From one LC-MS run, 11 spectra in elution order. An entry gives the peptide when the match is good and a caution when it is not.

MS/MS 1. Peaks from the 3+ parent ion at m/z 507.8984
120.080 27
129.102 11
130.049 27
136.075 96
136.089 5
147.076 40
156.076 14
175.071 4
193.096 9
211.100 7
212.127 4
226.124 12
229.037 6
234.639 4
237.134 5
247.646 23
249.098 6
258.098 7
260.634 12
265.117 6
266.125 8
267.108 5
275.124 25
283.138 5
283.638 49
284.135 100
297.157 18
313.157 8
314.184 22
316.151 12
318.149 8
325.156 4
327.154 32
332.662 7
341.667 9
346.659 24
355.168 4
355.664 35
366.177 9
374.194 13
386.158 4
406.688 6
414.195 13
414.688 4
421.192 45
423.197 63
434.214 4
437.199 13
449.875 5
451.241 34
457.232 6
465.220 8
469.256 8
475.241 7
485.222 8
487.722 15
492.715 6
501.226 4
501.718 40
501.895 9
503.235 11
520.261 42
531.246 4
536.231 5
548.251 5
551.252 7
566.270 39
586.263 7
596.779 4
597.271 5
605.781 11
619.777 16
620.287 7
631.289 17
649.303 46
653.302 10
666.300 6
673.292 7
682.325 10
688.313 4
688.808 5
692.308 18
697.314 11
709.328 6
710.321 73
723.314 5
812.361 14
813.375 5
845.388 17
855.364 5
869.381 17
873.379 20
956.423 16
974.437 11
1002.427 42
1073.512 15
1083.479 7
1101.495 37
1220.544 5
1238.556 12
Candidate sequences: no peptide assigned

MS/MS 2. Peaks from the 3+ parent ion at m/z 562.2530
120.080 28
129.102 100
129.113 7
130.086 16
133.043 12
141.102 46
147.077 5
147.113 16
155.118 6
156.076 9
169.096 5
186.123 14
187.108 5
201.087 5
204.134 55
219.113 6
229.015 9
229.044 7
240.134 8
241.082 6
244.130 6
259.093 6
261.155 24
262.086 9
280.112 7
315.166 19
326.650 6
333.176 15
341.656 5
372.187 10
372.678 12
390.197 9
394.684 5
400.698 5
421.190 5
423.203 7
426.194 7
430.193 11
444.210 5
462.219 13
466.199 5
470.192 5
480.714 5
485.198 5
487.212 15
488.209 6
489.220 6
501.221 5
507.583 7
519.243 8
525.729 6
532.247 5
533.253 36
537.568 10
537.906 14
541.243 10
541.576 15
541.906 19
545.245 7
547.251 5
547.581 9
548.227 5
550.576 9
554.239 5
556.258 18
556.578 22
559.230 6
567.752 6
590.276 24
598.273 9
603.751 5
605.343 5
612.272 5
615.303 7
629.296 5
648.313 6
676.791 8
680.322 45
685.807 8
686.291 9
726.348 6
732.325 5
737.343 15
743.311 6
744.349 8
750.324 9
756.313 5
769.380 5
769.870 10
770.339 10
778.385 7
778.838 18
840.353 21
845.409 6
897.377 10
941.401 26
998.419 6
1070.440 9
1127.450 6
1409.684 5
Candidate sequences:
#1 (+57.02)-KADDKETC(+57.02)FAEEGK	0.70
Assignments: 147.113 y1; 204.134 y2; 333.176 y3; 462.219 y4; 533.253 y5; 680.322 y6; 840.353 y7; 941.401 y8; 1070.440 y9; 750.324 y13++; 186.123 b1; 372.187 b3; 487.212 b4; 615.303 b5; 744.349 b6; 372.678 b6++; 423.203 b7++; 612.272 b10++; 676.791 b11++; 129.102 y1-H2O; 130.086 y1-NH3; 187.108 y2-NH3; 315.166 y3-H2O; 444.210 y4-H2O; 240.134 b2-NH3; 120.080 b2-H2O++; 470.192 b4-NH3; 726.348 b6-H2O; 567.752 b9-H2O++; 603.751 b10-NH3++; 556.578 precursor-NH3+++; 201.087 internal AE; 219.113 internal FA; 241.082 internal EE-H2O; 244.130 internal DK; 259.093 internal EE; 262.086 internal TC(+57.02); 430.193 internal ADDK; 133.043 Imm-C(cam)

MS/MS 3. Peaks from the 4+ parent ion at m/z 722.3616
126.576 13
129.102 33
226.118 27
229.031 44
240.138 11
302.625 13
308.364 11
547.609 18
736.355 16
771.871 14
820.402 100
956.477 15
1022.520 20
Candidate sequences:
#1 KPQPGPSTATGPQPAGPPRAEQTN(+0.98)GSKGTA	0.45
Assignments: 736.355 y8; 771.871 y16++; 820.402 y17++; 1022.520 b11; 226.118 internal PQ

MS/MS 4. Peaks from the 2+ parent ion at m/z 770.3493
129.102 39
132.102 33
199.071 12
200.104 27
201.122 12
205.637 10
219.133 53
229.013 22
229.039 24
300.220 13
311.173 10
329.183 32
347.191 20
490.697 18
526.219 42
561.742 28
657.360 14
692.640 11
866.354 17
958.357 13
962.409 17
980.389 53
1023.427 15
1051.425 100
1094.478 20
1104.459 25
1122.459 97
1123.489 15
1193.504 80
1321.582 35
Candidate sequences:
#1 KYEGSGEDGGAAAQSL	0.90
Mods: none
Monoisotopic mass: 1538.6849 Da
Mass error: -0.5 ppm
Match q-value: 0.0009
Protein's organism: Homo sapiens
Order not shown by the fragments: K1-D8
Assignments: 132.102 y1; 219.133 y2; 347.191 y3; 866.354 b8; 980.389 b10; 490.697 b10++; 1051.425 b11; 526.219 b11++; 1122.459 b12; 561.742 b12++; 1193.504 b13; 1321.582 b14; 201.122 y2-H2O; 329.183 y3-H2O; 1104.459 b12-H2O; 1094.478 a12; 200.104 internal AQ

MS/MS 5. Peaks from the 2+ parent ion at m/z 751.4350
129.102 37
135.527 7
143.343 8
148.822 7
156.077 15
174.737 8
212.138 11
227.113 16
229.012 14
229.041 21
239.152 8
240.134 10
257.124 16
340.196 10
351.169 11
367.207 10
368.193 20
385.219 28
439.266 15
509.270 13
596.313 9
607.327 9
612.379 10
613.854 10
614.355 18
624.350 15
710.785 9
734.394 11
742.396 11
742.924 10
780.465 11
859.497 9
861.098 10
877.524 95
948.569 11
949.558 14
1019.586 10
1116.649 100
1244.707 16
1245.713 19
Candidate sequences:
#1 KQQPAAPPAVVRAPA isolated at M+1	0.99
Mods: none
Monoisotopic mass: 1499.8572 Da
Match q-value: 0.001
Protein's organism: Homo sapiens
Order not shown by the fragments: K1-Q2, P8-A9, V10-A15
Assignments: 612.379 y6; 780.465 y8; 877.524 y9; 439.266 y9++; 948.569 y10; 1019.586 y11; 1116.649 y12; 1244.707 y13; 385.219 b3; 624.350 b6; 614.355 y13-NH3++; 239.152 b2-H2O; 240.134 b2-NH3; 367.207 b3-H2O; 368.193 b3-NH3; 607.327 b6-NH3; 613.854 b12-NH3++; 257.124 internal QQ; 1245.713 y13 isotope

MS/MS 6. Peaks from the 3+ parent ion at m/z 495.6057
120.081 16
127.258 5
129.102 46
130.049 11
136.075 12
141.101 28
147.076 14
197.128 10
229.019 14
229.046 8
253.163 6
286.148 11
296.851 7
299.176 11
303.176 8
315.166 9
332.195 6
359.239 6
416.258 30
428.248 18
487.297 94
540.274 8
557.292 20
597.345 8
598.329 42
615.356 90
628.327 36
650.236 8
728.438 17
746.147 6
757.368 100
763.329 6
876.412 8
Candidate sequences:
#1 KE(+57.02)IEAEIQALRQ	0.45
#2 (+57.02)-KEIEAEIQALRQ	0.30
Assignments for the leading candidate: 147.076 y1; 303.176 y2; 416.258 y3; 487.297 y4; 615.356 y5; 728.438 y6; 315.166 b2; 428.248 b3; 557.292 b4; 628.327 b5; 757.368 b6; 130.049 y1-NH3; 286.148 y2-NH3; 598.329 y5-NH3

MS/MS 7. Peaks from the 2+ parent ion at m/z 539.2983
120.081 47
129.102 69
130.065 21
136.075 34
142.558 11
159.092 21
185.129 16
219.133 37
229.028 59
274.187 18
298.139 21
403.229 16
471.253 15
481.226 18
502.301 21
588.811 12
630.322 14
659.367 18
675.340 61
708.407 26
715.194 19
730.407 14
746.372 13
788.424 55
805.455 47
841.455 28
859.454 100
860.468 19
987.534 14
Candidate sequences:
#1 KTSATWLALS	0.85
Mods: none
Monoisotopic mass: 1076.5866 Da
Mass error: -4.2 ppm
Order not shown by the fragments: K1-W6, L9-S10
Assignments: 219.133 y2; 675.340 b6; 788.424 b7; 859.454 b8; 471.253 b5-H2O; 841.455 b8-H2O; 159.092 Imm-W

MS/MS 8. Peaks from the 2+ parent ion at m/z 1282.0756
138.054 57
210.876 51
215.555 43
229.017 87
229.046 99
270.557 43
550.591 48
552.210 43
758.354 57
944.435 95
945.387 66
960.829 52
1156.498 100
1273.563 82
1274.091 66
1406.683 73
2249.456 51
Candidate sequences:
#1 KLNEC(+57.02)LQEVYEPDWPGRDEAN isolated at M+1	0.55
Assignments: 758.354 y7; 944.435 y8; 1156.498 y10; 1406.683 b11

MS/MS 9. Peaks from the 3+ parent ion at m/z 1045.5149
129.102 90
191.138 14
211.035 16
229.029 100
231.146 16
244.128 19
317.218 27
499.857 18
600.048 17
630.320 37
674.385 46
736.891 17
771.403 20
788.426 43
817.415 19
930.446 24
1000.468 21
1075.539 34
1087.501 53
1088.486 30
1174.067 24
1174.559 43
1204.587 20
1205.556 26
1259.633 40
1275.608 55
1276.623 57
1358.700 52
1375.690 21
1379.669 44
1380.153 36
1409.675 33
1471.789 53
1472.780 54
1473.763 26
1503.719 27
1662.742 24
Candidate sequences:
#1 KTFPTVNPSTGEVIC(+57.02)QVAEGDKEDVDKAV isolated at M+1	0.70
#2 KTFPTVNPSTGEVIC(+57.02)Q(+0.98)VAEGDKEDVDKAV	0.15
Protein's organism: Homo sapiens
Assignments for the leading candidate: 317.218 y3; 1075.539 y10; 1204.587 y11; 1275.608 y12; 1662.742 y15; 674.385 b6; 788.426 b7; 1259.633 b12; 630.320 b12++; 1358.700 b13; 1471.789 b14; 771.403 b7-NH3

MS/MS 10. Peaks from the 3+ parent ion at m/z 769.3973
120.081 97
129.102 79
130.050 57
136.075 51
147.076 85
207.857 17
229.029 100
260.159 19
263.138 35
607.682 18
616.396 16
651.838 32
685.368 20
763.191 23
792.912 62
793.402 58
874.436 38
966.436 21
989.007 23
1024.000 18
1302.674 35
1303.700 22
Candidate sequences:
#1 KGRLDN(+0.98)GQVGLYPANYVEAIQ	0.80
Assignments: 147.076 y1; 260.159 y2; 685.368 b6; 1302.674 b12; 651.838 b12++; 792.912 b15++; 874.436 b16++; 1024.000 b19++; 130.050 y1-NH3; 263.138 internal YV; 136.075 Imm-Y

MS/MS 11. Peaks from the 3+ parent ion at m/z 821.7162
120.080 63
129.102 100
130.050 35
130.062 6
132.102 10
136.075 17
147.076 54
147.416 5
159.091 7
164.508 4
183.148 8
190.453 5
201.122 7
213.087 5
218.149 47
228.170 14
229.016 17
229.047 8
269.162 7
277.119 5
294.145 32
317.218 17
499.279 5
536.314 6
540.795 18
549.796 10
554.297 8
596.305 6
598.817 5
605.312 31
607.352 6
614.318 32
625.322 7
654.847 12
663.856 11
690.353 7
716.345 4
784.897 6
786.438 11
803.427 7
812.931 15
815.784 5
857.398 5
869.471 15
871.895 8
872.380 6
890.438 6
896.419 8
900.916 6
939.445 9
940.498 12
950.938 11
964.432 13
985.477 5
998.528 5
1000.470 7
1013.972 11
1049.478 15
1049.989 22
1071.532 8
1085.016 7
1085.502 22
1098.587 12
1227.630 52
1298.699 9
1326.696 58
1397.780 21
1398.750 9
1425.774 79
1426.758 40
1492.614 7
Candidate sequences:
#1 KFLFAC(+57.02)ETESDQREWVAAFQ isolated at M+1	0.90
Mods: carbamidomethylation on C6
Monoisotopic mass: 2461.1372 Da
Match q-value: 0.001
Protein's organism: Homo sapiens
Order not shown by the fragments: K1-F4, C6-E7, T8-W15
Assignments: 147.076 y1; 294.145 y2; 536.314 b4; 607.352 b5; 896.419 b7; 964.432 b15++; 1013.972 b16++; 1049.478 b17++; 1085.016 b18++; 130.050 y1-NH3; 277.119 y2-NH3; 1085.502 y18-NH3++; 120.080 Imm-F; 159.091 Imm-W

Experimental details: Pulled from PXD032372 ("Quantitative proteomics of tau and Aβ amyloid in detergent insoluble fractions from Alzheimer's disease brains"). The sample analysed here came from Homo sapiens. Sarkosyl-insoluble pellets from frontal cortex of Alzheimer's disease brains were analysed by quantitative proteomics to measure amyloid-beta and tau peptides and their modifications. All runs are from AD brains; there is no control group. Sample conditions: material: frontal cortex; clinical group: Alzheimer's disease. Digestion of the proteins employed Lys-N. Instrument and fragmentation method: Orbitrap Eclipse, HCD.